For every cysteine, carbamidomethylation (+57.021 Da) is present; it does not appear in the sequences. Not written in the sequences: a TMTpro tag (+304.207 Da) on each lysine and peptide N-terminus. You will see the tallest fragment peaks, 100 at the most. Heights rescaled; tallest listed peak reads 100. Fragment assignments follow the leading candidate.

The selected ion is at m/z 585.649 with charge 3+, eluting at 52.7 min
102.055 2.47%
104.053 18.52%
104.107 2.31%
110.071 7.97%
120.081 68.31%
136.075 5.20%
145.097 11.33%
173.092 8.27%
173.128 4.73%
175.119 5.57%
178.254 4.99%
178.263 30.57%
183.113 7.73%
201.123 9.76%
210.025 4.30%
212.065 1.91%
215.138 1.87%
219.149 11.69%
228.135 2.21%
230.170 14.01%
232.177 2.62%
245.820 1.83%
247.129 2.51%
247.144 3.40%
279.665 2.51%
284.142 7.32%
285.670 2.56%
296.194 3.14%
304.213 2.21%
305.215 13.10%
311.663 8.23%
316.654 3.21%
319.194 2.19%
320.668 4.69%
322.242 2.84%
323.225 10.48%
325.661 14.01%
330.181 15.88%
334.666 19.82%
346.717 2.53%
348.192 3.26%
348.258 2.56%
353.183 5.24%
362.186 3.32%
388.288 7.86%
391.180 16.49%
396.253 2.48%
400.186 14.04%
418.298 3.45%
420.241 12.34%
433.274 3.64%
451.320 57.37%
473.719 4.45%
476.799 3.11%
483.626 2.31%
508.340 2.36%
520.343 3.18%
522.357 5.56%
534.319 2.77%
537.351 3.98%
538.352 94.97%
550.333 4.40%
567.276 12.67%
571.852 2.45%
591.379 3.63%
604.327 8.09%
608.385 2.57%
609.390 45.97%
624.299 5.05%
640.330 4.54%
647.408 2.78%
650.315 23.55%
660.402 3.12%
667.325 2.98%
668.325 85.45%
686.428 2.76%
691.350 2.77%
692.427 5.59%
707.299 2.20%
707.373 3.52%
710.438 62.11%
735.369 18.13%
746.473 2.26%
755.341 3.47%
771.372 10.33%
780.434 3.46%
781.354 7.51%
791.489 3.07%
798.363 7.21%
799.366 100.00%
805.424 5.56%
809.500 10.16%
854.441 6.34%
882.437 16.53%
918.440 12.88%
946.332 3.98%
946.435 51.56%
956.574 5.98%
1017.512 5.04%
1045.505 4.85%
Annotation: y1 (451.320), y2 (538.352), y3 (609.390), y4 (710.438), y5 (809.500), y6 (956.574), b1 (420.241), b2 (567.276), b3 (668.325), b4 (799.366), b5 (946.435), b6 (1045.505), y2-H2O (520.343), y3-H2O (591.379), y3-H2O++ (296.194), y4-H2O (692.427), y4-H2O++ (346.717), y5-H2O (791.489), y5-H2O++ (396.253), b3-CH4SO (604.327), b3-H2O (650.315), b4-CH4SO (735.369), b4-H2O (781.354), b5-CH4SO (882.437), a3 (640.330), a4 (771.372), a5 (918.440), a6 (1017.512), TA-CO internal (145.097), TA internal (173.092), VT-CO internal (173.128), VT-H2O internal (183.113), VT internal (201.123), FV-CO internal (219.149), FV internal (247.144), FVT-H2O internal (330.181), FVT internal (348.192), immonium M (104.053), immonium F (120.081), cleaved tag (305.215)
Hits:
#1 DM[+15.9949]TMFVTASK: very high, 99%
PTMs: oxidation on M2 | Explained intensity: 73% | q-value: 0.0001 | Species: Mus musculus | Order taken from the database: none

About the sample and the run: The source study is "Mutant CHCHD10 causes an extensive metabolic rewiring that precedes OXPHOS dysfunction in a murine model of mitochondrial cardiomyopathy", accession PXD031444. The sample comes from Mus musculus. The sample: material: heart. For digestion, trypsin was used. The fragmentation method was HCD, and the measurements were made on Orbitrap Fusion Lumos.